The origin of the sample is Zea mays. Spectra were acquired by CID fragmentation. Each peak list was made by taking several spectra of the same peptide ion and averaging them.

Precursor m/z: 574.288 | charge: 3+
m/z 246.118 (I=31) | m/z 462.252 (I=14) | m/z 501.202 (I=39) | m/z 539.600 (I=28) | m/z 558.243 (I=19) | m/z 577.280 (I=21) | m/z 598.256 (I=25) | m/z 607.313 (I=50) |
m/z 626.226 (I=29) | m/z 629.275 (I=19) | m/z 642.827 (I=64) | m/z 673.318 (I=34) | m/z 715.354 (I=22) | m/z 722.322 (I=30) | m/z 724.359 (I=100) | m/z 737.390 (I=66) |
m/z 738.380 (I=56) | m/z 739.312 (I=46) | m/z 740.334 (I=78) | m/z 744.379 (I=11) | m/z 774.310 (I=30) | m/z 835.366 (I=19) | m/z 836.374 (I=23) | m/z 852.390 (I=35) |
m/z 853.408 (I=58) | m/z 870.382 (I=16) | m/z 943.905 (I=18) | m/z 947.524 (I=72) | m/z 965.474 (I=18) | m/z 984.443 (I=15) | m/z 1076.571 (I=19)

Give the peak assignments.
y11++ (724.359) | y7 (947.524) | y5 (737.390) | y10++ (642.827) | y9++ (607.313) | int YAHE (501.202) | a2 (246.118) | b6 (774.310) | y11-H2O++ (715.354) | int WYAH (558.243) | y8 (1076.571) | b8 (984.443)

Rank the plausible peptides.
SWYAHEPLYLQWK
Certainty: very high

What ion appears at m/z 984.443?
Assignment for m/z 984.443: b8, i.e. the first 8 residues (SWYAHEPL), charge 1+.

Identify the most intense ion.
That peak, m/z 724.359, is y11++: the last 11 residues (YAHEPLYLQWK), charge 2+.

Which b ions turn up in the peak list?
b6 and b8.